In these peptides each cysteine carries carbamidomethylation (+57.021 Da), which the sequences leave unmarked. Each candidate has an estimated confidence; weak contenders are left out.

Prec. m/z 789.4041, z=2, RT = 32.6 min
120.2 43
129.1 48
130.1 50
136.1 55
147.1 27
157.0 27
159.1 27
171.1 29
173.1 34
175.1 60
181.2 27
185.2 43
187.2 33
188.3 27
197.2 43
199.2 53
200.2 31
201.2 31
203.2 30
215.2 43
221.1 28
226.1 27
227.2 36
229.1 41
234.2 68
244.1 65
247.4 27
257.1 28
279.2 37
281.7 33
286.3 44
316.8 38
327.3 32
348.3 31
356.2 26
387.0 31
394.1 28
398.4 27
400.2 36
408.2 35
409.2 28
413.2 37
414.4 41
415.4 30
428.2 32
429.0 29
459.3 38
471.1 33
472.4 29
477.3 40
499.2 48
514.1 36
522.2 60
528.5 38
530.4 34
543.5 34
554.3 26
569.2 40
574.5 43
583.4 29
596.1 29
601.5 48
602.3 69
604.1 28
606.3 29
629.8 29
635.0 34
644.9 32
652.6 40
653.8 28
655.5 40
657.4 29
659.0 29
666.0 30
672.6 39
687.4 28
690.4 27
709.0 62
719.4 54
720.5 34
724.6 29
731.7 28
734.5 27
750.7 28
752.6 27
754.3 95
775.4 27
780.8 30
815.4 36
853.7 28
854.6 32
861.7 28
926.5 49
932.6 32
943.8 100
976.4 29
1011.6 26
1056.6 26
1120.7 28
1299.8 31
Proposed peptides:
1. MM[Oxidation]NEIQQIQVISK (about even, 55%)
2. M[Oxidation]MNEIQQIQVISK (about even, 45%)
Protein: Signal recognition particle protein (ffh, P57473)
Protein positions: 201-213
Matched peaks for the first candidate: 943.8: y8; 234.2: y2; 522.2: b4; 129.1: y1-H2O; 574.5: y5; 279.2: b2; 815.4: y7; 1299.8: y11; 780.8: prec-H2O(2+); 472.4: y8(2+); 687.4: y6; 147.1: y1; 1056.6: y9

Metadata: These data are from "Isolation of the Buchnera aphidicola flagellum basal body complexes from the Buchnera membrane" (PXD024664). Sampled organism(s): Buchnera aphidicola str. APS (Acyrthosiphon pisum). The sample: strain: APS (symbiont of Acyrthosiphon pisum); material: Buchnera cells isolated from pea aphids; host: Acyrthosiphon pisum line LSR1, 4th instar. Protease: trypsin. Mass spectrometer used: Orbitrap Fusion. Fragments were measured at unit resolution, so match them within 0.5 m/z.